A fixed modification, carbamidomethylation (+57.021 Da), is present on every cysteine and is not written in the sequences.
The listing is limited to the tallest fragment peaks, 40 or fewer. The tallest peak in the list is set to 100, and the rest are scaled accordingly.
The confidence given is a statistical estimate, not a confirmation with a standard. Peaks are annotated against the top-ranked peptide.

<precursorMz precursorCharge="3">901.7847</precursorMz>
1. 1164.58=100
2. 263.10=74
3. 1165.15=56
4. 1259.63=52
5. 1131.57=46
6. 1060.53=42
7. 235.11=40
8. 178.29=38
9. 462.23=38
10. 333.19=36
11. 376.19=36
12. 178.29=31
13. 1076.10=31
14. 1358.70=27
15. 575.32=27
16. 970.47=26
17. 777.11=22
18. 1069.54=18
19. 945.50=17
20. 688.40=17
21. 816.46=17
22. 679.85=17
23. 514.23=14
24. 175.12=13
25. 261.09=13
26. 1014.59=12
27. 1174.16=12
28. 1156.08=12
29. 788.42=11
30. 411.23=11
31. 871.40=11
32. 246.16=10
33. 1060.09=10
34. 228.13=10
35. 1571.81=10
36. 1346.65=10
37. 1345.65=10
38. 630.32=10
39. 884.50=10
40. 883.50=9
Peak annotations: y(1)+ +R (175.12), y(2)+ +A (246.16), y(3)+ +S (333.19), y(4)+ +E (462.23), y(5)+ +L (575.32), y(6)+ +L (688.40), y(7)+ +Q (816.46), y(8)+ +E (945.50), y(9)+ +D (1060.53), y(10)+ +A (1131.57), y(11)+ +Q (1259.63), y(11)++ (630.32), y(12)+ +V (1358.70), y(12)++ (679.85), y(15)+ +GGV (1571.81), y(23)++ (1164.58), b(2)+ +DF (263.10), b(3)+ +L (376.19), b(14)+ (1345.65), y(23)-NH3++ (1156.08), b(8)-H2O+ (871.40), a(2)+ (235.11), int VQ (228.13), int PGMLD (514.23), b(14)+ M+1 (1346.65)
Interpretation: DFLPGMLDATAGGVVQADEQLLESAR 0.99
PTMs: none
Monoisotopic mass: 2702.3221 Da
Mass error: +3.7 ppm
Bonds covered: 15 of 25
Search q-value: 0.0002
From protein: Uncharacterized Nudix hydrolase YfcD (yfcD, P65558)
Measured neutral mass: 2702.332 Da

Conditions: Biological source: Escherichia coli. Recorded for this sample: fraction: peptide SEC fraction 6. Peptides were produced with trypsin as the protease. The measurements used Orbitrap Fusion Lumos as the mass spectrometer and HCD for fragmentation.